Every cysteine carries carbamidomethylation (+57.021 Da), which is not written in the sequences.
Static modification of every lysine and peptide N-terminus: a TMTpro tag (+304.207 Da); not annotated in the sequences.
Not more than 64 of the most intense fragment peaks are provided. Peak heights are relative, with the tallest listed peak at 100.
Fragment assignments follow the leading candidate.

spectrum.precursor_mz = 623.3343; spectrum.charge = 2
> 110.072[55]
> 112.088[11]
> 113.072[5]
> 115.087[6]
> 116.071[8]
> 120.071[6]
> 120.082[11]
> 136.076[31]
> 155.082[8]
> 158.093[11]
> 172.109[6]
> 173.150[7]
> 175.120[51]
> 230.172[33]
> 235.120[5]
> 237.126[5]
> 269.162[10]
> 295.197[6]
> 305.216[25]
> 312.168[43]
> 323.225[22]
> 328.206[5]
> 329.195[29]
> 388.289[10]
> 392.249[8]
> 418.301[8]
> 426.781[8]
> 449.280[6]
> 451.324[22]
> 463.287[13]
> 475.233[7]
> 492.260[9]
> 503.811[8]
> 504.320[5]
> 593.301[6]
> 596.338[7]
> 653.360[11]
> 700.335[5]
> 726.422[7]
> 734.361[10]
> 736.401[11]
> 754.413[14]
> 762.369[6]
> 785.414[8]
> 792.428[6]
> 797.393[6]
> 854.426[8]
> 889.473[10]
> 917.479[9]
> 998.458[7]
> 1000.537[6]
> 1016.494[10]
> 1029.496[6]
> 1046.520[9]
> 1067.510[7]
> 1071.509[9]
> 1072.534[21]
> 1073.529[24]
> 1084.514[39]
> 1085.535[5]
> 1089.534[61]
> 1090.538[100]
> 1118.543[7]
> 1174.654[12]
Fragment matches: 175.120 y_1, 312.168 y_3-NH3, 136.076 immonium Y, 329.195 y_3, 305.216 intact tag, 754.413 b_5, 120.082 immonium F, 736.401 b_5-H2O, 112.088 immonium R-NH3, 653.360 b_4, 158.093 y_1-NH3, 889.473 a_6, 917.479 b_6, 492.260 y_4, 392.249 b_1, 854.426 y_8, 596.338 b_3, 475.233 y_4-NH3, 593.301 y_5, 797.393 y_7
Suggested sequence: SGFGTYPGR, 99%
Elemental formula: C50[13C]7H85N13[15N]2O16 | Error: +5.3 ppm | Backbone bonds with an ion: 7 of 8 | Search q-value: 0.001 | Taxon: Mus musculus | Order not shown by the fragments: P7-G8

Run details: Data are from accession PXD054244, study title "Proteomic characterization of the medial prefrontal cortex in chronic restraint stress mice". The biological source of the sample is Mus musculus. Recorded for this sample: material: medial prefrontal cortex. Proteins were digested with trypsin. The instrument was Orbitrap Fusion Lumos.